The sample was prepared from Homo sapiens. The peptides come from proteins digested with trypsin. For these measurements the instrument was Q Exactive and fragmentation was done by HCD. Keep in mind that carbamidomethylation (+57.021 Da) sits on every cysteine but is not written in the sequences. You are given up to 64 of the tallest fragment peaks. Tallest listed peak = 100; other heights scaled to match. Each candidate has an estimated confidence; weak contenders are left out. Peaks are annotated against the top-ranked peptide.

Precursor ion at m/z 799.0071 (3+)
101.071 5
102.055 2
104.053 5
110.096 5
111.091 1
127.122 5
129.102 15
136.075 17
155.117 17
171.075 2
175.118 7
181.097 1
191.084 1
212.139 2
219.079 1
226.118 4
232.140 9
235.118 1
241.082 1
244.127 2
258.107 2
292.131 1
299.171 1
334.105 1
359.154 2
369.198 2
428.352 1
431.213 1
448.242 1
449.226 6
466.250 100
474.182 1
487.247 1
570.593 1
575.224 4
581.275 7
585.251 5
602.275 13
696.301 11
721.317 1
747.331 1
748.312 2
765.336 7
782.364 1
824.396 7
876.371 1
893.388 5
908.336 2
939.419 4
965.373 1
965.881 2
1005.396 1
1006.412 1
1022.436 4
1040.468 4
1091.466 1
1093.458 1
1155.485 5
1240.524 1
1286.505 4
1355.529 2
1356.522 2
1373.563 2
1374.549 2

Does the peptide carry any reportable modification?
The answer is yes: an acetaldehyde adduct on the N-terminus.

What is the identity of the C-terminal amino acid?
It is arginine (R).

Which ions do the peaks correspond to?
m/z 175.118: y_1 +R
m/z 232.140: y_2 +G
m/z 369.198: y_3 +H
m/z 466.250: y_4 +P
m/z 581.275: y_5 +D
m/z 696.301: y_6 +D
m/z 824.396: y_7 +K
m/z 939.419: y_8 +D
m/z 1040.468: y_9 +T
m/z 1155.485: y_10 +D
m/z 1373.563: y_12 +SM
m/z 1005.396: y_17++
m/z 155.117: b_1 +[Delta:H(2)C(2)]-K
m/z 212.139: b_2 +G
m/z 299.171: b_3 +S
m/z 487.247: b_5 +ST
m/z 244.127: b_5++
m/z 602.275: b_6 +D
m/z 765.336: b_7 +Y
m/z 893.388: b_8 +Q
m/z 1022.436: b_9 +E
m/z 1240.524: b_11 +SM
m/z 1355.529: b_12 +D
m/z 965.373: b_17++
m/z 449.226: y_4-NH3
m/z 1356.522: y_12-NH3
m/z 235.118: b_5-H2O++
m/z 585.251: b_6-NH3
m/z 747.331: b_7-H2O
m/z 748.312: b_7-NH3
m/z 876.371: b_8-NH3
m/z 1091.466: b_10-H2O
m/z 127.122: a_1
m/z 191.084: internal SM-CO
m/z 219.079: internal SM
m/z 258.107: internal QE
m/z 334.105: internal SMD
m/z 359.154: internal DKD
m/z 474.182: internal DKDD
m/z 101.071: immonium Q
m/z 102.055: immonium E
m/z 104.053: immonium M
m/z 136.075: immonium Y
m/z 965.881: b_17++ iso1

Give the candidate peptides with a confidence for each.
[Delta:H(2)C(2)]-KGSSTDYQESMDTDKDDPHGR [90%]